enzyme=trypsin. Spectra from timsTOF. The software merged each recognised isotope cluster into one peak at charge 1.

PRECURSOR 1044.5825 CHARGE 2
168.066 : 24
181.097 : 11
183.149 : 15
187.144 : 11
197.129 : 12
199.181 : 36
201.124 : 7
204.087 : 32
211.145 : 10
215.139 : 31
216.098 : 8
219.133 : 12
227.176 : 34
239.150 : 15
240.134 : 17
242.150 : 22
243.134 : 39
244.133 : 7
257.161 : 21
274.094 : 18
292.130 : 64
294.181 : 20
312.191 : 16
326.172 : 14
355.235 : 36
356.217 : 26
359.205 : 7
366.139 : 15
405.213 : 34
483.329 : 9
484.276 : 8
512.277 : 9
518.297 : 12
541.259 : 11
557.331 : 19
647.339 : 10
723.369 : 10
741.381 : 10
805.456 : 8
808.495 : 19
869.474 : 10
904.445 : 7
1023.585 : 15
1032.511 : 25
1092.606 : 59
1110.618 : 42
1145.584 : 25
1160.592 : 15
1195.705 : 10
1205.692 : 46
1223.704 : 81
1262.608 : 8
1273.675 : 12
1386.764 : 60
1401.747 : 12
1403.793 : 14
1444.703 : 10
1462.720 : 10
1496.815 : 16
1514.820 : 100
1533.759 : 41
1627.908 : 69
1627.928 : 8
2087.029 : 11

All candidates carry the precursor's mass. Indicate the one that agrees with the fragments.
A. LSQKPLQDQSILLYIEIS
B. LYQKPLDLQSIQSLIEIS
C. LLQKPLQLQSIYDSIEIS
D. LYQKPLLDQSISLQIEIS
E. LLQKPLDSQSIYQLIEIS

E

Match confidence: firm, 99%
Ions assigned: 219.133 y2; 227.176 b2; 355.235 b3; 483.329 b4; 808.495 b7; 1023.585 b9; 1110.618 b10; 1223.704 b11; 1386.764 b12; 1514.820 b13; 1627.908 b14; 201.124 y2-H2O; 1092.606 b10-H2O; 1205.692 b11-H2O; 1496.815 b13-H2O; 805.456 b14-H2O++; 199.181 a2; 1195.705 a11; 183.149 int PL-CO; 211.145 int PL; 215.139 int IE-CO; 216.098 int SQ; 242.150 int LQ; 243.134 int IE; 257.161 int QK; 292.130 int YQ; 326.172 int PLD; 356.217 int LIE; 405.213 int IYQ; 484.276 int QLIE; 518.297 int IYQL; 541.259 int PLDSQ